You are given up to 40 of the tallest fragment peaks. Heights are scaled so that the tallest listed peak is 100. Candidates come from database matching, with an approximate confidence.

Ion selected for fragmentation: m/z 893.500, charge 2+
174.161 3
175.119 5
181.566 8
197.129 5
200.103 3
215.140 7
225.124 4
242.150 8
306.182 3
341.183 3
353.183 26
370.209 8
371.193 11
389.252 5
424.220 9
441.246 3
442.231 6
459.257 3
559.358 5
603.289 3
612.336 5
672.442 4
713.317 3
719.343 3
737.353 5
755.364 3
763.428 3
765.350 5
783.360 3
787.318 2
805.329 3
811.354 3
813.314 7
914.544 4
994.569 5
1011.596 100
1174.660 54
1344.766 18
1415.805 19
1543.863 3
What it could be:
* EIQAK(ac)YPNQIK(ac)TIR: 90%
PTMs: acetylation on K5 and acetylation on K11 | Formula: C80H132N22O24 | Calculated mass: 1784.9785 Da | Share of listed intensity explained: 82% | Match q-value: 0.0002
Fragment matches: 1011.596 y8, 1174.660 y9, 353.183 b3-18, 1415.805 y11, 1344.766 y10, 371.193 b3, 424.220 b4-18, 370.209 internal-QAK(ac), 242.150 internal-IQ, 215.140 a2, 442.231 b4, 559.358 y4, 612.336 b5, 994.569 y8-17, 389.252 y3, 175.119 y1, 914.544 y7, 225.124 b2-18, 672.442 y5, 763.428 y12-18^2+, 200.103 internal-QA, 1543.863 y12

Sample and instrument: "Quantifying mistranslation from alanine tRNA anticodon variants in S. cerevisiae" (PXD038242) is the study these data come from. This one is from Saccharomyces cerevisiae. Digestion protease: trypsin. The fragmentation method was HCD, and the measurements were made on Orbitrap Eclipse.